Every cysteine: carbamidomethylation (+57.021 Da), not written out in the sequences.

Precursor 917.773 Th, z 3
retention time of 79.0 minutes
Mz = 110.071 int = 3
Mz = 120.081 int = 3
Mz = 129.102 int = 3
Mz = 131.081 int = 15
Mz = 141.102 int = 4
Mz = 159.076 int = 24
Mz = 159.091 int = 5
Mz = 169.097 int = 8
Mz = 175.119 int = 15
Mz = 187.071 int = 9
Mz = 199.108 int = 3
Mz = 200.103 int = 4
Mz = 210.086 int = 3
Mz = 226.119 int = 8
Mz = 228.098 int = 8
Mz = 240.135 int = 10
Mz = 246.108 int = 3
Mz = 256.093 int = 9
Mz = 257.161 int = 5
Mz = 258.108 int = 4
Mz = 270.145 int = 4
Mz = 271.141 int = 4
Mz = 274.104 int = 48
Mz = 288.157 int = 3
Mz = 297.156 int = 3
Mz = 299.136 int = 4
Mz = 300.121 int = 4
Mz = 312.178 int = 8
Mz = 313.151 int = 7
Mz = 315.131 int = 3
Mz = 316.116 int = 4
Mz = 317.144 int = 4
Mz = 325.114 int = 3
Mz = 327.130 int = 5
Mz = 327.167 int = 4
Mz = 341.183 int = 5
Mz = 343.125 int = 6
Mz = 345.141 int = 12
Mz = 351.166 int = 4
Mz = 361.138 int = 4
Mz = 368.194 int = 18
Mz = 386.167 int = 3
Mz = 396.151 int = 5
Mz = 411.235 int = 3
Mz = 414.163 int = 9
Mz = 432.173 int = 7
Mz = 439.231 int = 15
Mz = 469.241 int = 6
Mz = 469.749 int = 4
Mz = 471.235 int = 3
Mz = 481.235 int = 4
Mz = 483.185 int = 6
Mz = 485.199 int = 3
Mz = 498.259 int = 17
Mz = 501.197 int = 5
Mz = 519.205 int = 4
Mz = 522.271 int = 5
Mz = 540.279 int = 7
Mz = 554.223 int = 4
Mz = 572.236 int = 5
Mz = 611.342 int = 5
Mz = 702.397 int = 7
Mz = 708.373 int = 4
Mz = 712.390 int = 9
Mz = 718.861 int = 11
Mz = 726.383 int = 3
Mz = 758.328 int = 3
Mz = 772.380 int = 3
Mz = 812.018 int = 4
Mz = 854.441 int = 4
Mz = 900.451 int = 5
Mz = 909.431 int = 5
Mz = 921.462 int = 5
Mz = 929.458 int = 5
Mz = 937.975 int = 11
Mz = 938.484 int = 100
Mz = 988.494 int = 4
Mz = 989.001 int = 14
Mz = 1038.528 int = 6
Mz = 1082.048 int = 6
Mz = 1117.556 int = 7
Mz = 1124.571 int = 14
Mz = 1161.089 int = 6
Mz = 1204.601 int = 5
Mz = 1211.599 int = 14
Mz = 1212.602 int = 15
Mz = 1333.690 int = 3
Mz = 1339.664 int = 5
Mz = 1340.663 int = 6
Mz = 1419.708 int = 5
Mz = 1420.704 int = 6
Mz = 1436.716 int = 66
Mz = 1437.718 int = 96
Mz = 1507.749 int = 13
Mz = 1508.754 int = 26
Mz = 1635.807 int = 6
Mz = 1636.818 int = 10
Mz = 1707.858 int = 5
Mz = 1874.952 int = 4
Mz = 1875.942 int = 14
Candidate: SADASSASVTPAAQAPQSWPETIWHR (confidence 0.99)
Mods: none
Chemical formula: C120H179N35O40
Source protein: PWWP domain-containing protein (TGME49_225890, S8EXH4)
Location: 918-943
Observed mass: 2750.297 Da
Labelled peaks: imm H 110.071 | a(2) 131.081 | int PA-CO 141.102 | b(2) 159.076 | imm W 159.091 | int PA 169.097 | y(1) 175.119 | int AD 187.071 | int TP 199.108 | int AQ 200.103 | int PQ 226.119 | int PAA 240.135 | a(3) 246.108 | b(3)-H2O 256.093 | int ADA 258.108 | int TPA 270.145 | int AAQ 271.141 | b(3) 274.104 | int SVT 288.157 | int QAP 297.156 | y(2) 312.178 | int PQS 313.151 | a(4) 317.144 | b(4)-H2O 327.130 | int TPAA 341.183 | b(4) 345.141 | int DASS 361.138 | int PAAQ 368.194 | b(5)-H2O 414.163 | b(5) 432.173 | int PAAQA 439.231 | y(7)²⁺ 469.749 | y(3)-NH3 481.235 | y(3) 498.259 | b(6)-H2O 501.197 | b(6) 519.205 | b(7)-H2O 572.236 | y(4) 611.342 | y(5) 712.390 | y(11)²⁺ 718.861 | b(9)-H2O 758.328 | y(7)-NH3 921.462 | y(16)-NH3²⁺ 929.458 | y(16)²⁺ 937.975 | y(7) 938.484 | y(17)²⁺ 988.494 | y(8) 1124.571 | y(9) 1211.599 | y(9) iso1 1212.602 | y(10) 1339.664 | y(10) iso1 1340.663 | y(11) 1436.716 | y(11) iso1 1437.718 | y(12) 1507.749 | y(13) 1635.807 | y(13) iso1 1636.818 | y(16) 1874.952

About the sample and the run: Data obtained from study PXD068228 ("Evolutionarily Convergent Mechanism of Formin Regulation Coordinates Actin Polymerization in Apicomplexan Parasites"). Organism of origin: Toxoplasma gondii ME49. Conditions of this sample: strain: ME49; extract: in-gel tryptic digest. Proteins were digested with trypsin. Measured on Orbitrap Eclipse.